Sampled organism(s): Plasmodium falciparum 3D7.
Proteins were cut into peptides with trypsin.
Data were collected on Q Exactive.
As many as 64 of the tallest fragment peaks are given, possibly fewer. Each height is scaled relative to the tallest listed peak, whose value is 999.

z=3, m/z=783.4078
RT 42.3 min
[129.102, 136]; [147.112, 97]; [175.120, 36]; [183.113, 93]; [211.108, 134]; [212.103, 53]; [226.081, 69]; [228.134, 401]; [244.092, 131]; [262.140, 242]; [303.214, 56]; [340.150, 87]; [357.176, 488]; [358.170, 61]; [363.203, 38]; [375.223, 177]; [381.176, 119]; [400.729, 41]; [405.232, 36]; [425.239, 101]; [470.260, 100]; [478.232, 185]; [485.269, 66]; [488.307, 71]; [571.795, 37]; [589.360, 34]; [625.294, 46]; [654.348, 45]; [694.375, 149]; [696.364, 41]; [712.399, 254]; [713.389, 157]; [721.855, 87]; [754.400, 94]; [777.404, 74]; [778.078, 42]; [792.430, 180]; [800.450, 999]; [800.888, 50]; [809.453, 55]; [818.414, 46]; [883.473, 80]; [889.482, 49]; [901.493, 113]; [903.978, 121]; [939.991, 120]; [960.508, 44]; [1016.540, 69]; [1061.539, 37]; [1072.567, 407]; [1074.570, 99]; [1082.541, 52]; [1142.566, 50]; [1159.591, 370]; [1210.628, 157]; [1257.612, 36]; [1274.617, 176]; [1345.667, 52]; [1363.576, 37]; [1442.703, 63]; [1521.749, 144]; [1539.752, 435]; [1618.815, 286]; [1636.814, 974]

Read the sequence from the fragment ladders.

The neutral mass calculated from the precursor m/z 783.4078 and charge 3+ is 2347.202 Da.

Here is the y series, read from the C-terminus and starting from water plus a proton (19.018):
y1 147.112: +128.094 = K
y2 262.140: +115.028 = D
y3 375.223: +113.083 = L/I
y4 488.307: +113.084 = L/I
y5 589.360: +101.053 = T
y7 800.450: +211.090 = a gap that may be N + P (this step gives no order)
y8 901.493: +101.043 = T
y10 1072.567: +171.074 = a gap that may be G + N (this step gives no order)
y11 1159.591: +87.024 = S
y12 1274.617: +115.026 = perhaps D
y13 1345.667: +71.050 = A
y14 1442.703: +97.036 = P
y15 1539.752: +97.049 = P
y16 1636.814: +97.062 = P
Remainder from the last y ion to MH+: 711.39 = unidentified residues

For the b series, read from the N-terminus and start from a proton (1.007):
b2 228.134: +227.127 = a gap that may be A + R, or L/I + N, or Q + V (this step gives no order)
b3 357.176: +129.042 = E
b4 470.260: +113.084 = L/I
b6 712.399: +242.139 = a gap that may be E + L/I, or K + N (this step gives no order)
b7 809.453: +97.054 = P

So far the sequence reads {227.127}EL{242.139}PPPA{115.026}S{171.074}T{211.090}TLLDK, with masses in place of the unread parts. Each L may be isoleucine.

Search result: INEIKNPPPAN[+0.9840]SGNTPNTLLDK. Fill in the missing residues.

IN accounts for the 227.127 gap (calc. 227.127).
KN accounts for the 242.139 gap (calc. 242.138).
N[+0.9840] accounts for the 115.026 gap (calc. 115.027).
GN accounts for the 171.074 gap (calc. 171.064).
PN accounts for the 211.090 gap (calc. 211.096).
Peptide mass: 2347.202 Da (calculated).

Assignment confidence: almost certain, 98%
Fragment ions: 129.102 is y1-H2O; 147.112 is y1; 211.108 is b2-NH3; 212.103 is int. NP; 226.081 is int. NE-H2O; 228.134 is b2; 244.092 is int. NE; 262.140 is y2; 340.150 is b3-NH3; 357.176 is b3; 363.203 is int. PPPA; 375.223 is y3; 381.176 is int. PPAN[+0.9840]; 400.729 is y7^2; 405.232 is b7^2; 470.260 is b4; 478.232 is int. PPPAN[+0.9840]; 485.269 is int. NEIK; 488.307 is y4; 571.795 is y11-NH3^2; 589.360 is y5; 654.348 is int. PNTLLD; 712.399 is b6; 721.855 is y14^2; 777.404 is precursor-H2O^3; 792.430 is b7-NH3; 800.450 is y7; 809.453 is b7; 883.473 is y8-H2O; 889.482 is b8-NH3; 901.493 is y8; 939.991 is y18^2; 1072.567 is y10; 1142.566 is y11-NH3; 1159.591 is y11; 1257.612 is y12-NH3; 1274.617 is y12; 1345.667 is y13; 1442.703 is y14; 1521.749 is y15-H2O; 1539.752 is y15; 1618.815 is y16-H2O; 1636.814 is y16